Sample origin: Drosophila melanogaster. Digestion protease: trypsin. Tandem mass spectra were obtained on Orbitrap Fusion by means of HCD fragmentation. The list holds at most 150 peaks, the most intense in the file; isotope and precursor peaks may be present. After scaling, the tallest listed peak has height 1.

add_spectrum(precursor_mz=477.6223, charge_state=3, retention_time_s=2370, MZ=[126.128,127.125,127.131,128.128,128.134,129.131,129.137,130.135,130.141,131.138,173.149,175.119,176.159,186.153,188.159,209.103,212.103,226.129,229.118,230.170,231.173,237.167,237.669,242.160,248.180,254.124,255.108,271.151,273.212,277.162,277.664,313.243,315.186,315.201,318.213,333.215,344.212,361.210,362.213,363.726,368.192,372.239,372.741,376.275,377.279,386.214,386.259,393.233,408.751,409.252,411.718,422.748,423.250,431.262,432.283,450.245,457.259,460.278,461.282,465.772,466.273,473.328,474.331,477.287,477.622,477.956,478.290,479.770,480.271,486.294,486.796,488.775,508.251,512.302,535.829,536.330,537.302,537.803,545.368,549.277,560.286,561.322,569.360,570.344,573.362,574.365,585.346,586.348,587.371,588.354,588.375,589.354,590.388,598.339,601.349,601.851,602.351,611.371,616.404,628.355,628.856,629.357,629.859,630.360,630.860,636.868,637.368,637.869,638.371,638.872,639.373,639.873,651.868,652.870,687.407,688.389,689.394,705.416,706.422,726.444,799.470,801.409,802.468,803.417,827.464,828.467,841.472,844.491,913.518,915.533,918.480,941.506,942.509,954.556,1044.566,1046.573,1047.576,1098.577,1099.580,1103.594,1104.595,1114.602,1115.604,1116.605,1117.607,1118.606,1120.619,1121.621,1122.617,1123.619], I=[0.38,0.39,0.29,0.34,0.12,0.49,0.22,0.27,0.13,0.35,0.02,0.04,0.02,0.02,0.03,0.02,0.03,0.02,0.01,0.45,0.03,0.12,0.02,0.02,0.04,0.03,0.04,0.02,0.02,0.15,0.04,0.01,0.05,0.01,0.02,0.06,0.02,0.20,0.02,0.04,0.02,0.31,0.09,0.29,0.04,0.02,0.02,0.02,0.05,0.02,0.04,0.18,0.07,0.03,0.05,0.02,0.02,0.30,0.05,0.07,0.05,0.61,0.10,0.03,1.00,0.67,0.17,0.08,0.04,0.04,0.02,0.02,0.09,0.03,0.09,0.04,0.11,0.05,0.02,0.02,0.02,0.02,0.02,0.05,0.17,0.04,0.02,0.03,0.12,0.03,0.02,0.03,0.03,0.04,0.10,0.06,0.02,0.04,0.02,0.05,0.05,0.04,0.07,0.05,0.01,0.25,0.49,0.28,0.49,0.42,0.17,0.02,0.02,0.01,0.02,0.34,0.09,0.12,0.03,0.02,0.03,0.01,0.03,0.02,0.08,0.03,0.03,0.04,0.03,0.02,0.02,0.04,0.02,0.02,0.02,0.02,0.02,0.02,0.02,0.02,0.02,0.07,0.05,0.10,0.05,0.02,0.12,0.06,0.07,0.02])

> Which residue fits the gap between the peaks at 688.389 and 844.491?
The two peaks differ by 156.102; this matches arginine (R), residue mass 156.101.

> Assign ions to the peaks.
p 3+ (477.62), p 3+ isotope (477.96), y_2 (473.33), tag reporter (129.13), whole tag (230.17), tag reporter (127.13), tag reporter (126.13), tag reporter (131.14), tag reporter (128.13), b_4 (688.39), y_4 2+ (372.24), b_2 (460.28), y_1 (376.28), tag reporter (127.13), tag reporter (130.14), tag reporter (129.14), b_1 (361.21), b_5 2+ (422.75), b_3 (573.36), p 3+ 2nd isotope (478.29), tag reporter (130.14), tag reporter (128.13), y_3 (587.37), y_2 2+ (237.17), y_2 isotope (474.33), b_4 isotope (689.39), y_4 2+ isotope (372.74), y_7 2+ (535.83), b_6 2+ (479.77), b_5-NH3 (827.46), b_5 2+ isotope (423.25), a_1 (333.22), b_2 isotope (461.28), a_2 (432.28), y_3-NH3 (570.34), b_6-NH3 (941.51), y_6 2+ (486.29), y_1 isotope (377.28), y_7 2+ isotope (536.33), y_4-NH3 2+ (363.73), b_3 isotope (574.37), b_5 (844.49), b_6 2+ isotope (480.27), y_5-NH3 (841.47), whole tag isotope (231.17), b_5-NH3 isotope (828.47), internal NP (212.10), y_6-NH3 (954.56), b_6-NH3 isotope (942.51), b_1 isotope (362.21), y_4-NH3 (726.44), y_3 isotope (588.38), y_2 2+ isotope (237.67), a_3 (545.37), y_6 2+ isotope (486.80), y_3-H2O (569.36), internal RN (271.15), internal LD (229.12)

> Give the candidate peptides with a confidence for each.
[TMT6plex]-MVLDRNPK[TMT6plex]
Estimated probability: 0.99
Alternative assignments: none

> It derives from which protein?
Catalase (Cat, P17336), residues 314 to 321.

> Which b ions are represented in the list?
b1, b2, b3, b4, b5 and b6.

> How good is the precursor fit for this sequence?
The m/z calculates to 477.6233, so the error is -2.1 ppm.

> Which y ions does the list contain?
y1, y2, y3, y4, y6 and y7.